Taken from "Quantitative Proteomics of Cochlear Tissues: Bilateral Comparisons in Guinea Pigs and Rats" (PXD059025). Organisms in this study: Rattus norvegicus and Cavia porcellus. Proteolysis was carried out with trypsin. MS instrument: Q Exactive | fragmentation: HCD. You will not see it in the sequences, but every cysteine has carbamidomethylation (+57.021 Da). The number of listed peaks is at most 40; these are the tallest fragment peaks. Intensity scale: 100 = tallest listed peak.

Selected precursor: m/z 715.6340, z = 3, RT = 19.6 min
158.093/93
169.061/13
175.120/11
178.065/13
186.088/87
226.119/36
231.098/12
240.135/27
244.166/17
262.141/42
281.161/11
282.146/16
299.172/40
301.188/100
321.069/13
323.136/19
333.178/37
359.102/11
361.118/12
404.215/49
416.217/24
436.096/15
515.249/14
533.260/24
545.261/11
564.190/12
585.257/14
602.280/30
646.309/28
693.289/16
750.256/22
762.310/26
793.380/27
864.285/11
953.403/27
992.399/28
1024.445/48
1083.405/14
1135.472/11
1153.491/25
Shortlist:
1. KCCDADNKEACFTEDGPK (0.99)
Modified residues: only the fixed ones | Chemical formula: C85H133N25O34S3 | Precursor error: +9.0 ppm | Share of listed intensity explained: 37% | Bonds covered: 11 of 17 | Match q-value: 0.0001 | Source protein: Albumin (ALB, Q6WDN9) | Organism: Cavia porcellus | Observed mass: 2143.880 Da
Fragment assignments:
158.093/93 ?
169.061/13 ?
175.120/11 ?
178.065/13 ?
186.088/87 ?
226.119/36 ?
231.098/12 ?
240.135/27 ?
244.166/17 y2
262.141/42 ?
281.161/11 ?
282.146/16 ?
299.172/40 ?
301.188/100 y3
321.069/13 ?
323.136/19 ?
333.178/37 ?
359.102/11 ?
361.118/12 EAC internal
404.215/49 ?
416.217/24 y4
436.096/15 CCD internal
515.249/14 ?
533.260/24 ?
545.261/11 y5
564.190/12 b4
585.257/14 ?
602.280/30 ?
646.309/28 y6
693.289/16 ?
750.256/22 b6
762.310/26 ?
793.380/27 y7
864.285/11 ?
953.403/27 y8
992.399/28 b8
1024.445/48 y9
1083.405/14 ?
1135.472/11 y10-H2O
1153.491/25 y10